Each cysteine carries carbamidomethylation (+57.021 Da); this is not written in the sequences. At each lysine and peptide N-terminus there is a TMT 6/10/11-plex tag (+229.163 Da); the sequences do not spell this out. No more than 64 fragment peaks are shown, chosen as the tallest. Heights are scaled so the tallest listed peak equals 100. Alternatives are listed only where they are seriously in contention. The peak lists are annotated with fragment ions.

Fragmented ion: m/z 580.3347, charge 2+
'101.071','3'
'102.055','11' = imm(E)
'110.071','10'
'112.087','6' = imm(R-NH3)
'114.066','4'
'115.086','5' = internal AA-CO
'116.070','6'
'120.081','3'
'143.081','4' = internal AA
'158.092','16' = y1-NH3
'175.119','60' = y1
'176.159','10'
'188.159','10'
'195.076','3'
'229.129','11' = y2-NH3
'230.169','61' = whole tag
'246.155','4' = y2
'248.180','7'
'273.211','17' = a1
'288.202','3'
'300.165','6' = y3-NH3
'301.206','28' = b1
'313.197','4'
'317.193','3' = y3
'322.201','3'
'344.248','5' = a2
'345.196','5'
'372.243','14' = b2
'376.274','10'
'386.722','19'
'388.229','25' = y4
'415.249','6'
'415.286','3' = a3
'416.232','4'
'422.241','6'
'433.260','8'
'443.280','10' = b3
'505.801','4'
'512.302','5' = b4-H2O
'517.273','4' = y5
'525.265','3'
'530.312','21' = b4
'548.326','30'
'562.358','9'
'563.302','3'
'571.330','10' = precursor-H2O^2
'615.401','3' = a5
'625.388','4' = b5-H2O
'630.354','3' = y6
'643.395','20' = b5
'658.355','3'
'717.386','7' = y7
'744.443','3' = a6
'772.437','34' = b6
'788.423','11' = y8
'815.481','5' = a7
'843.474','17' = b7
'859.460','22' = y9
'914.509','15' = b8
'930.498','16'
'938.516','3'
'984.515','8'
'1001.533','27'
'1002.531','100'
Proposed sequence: AAASIEAAAR
How sure: 99%
Error: -1.0 ppm
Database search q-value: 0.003
From protein: Talin (NEMVEDRAFT_v1g159935, A7RL15)
Organism: Nematostella vectensis
Precursor neutral mass: 1158.655 Da
Termini: one end was not made by the enzyme
Residues the ladder does not order: none

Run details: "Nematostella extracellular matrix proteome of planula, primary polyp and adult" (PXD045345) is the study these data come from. organism=Nematostella vectensis. Sample conditions: material: decellularized mesoglea (extracellular matrix). Enzyme: trypsin. Analysis was carried out on Q Exactive.